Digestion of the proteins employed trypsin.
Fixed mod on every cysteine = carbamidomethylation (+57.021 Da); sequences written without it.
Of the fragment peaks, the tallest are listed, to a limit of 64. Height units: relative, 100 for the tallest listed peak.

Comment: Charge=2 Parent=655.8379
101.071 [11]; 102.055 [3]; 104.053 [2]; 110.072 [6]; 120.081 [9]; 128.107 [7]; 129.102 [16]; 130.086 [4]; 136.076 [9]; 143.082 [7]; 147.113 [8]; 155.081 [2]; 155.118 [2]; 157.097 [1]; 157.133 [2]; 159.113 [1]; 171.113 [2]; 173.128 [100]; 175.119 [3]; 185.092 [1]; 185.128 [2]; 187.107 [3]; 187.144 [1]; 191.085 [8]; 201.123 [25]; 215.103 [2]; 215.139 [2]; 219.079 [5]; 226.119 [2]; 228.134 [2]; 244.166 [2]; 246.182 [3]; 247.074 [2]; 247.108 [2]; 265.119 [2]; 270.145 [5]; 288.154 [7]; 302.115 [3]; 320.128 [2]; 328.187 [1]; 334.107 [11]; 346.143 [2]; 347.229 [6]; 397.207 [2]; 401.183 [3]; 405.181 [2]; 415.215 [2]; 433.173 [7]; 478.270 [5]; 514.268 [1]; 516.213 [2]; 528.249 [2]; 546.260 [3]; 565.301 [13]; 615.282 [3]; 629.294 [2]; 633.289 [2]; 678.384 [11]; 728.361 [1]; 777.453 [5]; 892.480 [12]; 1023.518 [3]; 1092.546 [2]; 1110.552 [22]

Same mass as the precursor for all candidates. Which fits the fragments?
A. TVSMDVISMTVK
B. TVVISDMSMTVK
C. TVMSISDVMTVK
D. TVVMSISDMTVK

(A)

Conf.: 99%
Fragment matches: {"imm M": 104.053, "y1-H2O": 129.102, "y1-NH3": 130.086, "y1": 147.113, "internal-VS-CO": 159.113, "a2": 173.128, "internal-VS": 187.107, "internal-SM-CO": 191.085, "b2": 201.123, "internal-DV": 215.103, "internal-SM": 219.079, "y2": 246.182, "internal-MD": 247.074, "b3-H2O": 270.145, "b3": 288.154, "internal-SMT-H2O": 302.115, "internal-SMT": 320.128, "internal-DVI": 328.187, "internal-SMD": 334.107, "internal-MDV": 346.143, "y3": 347.229, "b4-H2O": 401.183, "internal-DVIS": 415.215, "internal-VSMD": 433.173, "y4": 478.270, "b5-H2O": 516.213, "y5": 565.301, "b6-H2O": 615.282, "b6": 633.289, "y6": 678.384, "b7-H2O": 728.361, "y7": 777.453, "y8": 892.480, "y9": 1023.518, "y10-H2O": 1092.546, "y10": 1110.552}